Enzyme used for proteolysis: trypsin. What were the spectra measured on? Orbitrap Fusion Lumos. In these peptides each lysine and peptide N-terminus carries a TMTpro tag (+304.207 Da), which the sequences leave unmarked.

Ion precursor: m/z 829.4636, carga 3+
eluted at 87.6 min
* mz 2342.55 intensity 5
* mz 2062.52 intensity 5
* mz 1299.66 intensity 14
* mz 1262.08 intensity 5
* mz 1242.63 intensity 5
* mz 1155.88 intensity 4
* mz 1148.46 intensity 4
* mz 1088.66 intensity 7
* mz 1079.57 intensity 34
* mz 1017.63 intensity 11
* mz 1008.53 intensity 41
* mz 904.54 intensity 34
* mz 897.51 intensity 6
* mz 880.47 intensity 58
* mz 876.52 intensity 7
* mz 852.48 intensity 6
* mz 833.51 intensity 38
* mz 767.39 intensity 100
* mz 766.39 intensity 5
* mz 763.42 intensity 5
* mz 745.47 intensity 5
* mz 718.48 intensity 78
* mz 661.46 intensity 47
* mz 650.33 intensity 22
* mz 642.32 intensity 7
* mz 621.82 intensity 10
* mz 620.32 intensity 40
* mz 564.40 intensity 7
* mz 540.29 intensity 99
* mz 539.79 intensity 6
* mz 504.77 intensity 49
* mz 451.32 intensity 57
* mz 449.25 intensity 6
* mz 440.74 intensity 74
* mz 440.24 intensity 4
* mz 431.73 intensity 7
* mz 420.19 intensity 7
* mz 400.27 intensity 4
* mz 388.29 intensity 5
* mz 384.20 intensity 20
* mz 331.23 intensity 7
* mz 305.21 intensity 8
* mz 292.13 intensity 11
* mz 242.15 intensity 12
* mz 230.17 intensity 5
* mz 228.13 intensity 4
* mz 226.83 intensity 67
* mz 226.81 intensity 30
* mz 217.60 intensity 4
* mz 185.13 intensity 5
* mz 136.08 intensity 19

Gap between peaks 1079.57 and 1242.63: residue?
The gap amounts to 163.06; the matching residue is tyrosine (Y) at residue mass 163.06.

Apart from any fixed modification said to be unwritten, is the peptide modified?
Yes - deamidation on N1.

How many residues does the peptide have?
18 amino acid residues.

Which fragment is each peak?
451.32 is y1; 564.40 is y2; 661.46 is y3; 331.23 is y3²⁺; 718.48 is y4; 833.51 is y5; 904.54 is y6; 1017.63 is y7; 1088.66 is y8; 620.32 is b3; 767.39 is b4; 880.47 is b5; 1008.53 is b6; 1079.57 is b7; 1242.63 is b8; 1299.66 is b9; 852.48 is a5; 185.13 is AI internal; 228.13 is GVA internal; 242.15 is LQ internal; 292.13 is AYG internal; 420.19 is QAYG internal; 136.08 is imm(Y); 305.21 is cleaved tag

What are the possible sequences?
1) N[Deamidated]AEFLQAYGVAIADGPLK - 0.90

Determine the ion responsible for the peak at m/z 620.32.
Assignment for m/z 620.32: b3, i.e. the first 3 residues (NAE), charge 1+.

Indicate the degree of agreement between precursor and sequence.
The expected m/z is 829.4644, making the error -1.0 ppm.

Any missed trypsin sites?
None.

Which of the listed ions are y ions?
y1, y2, y3, y4, y5, y6, y7 and y8.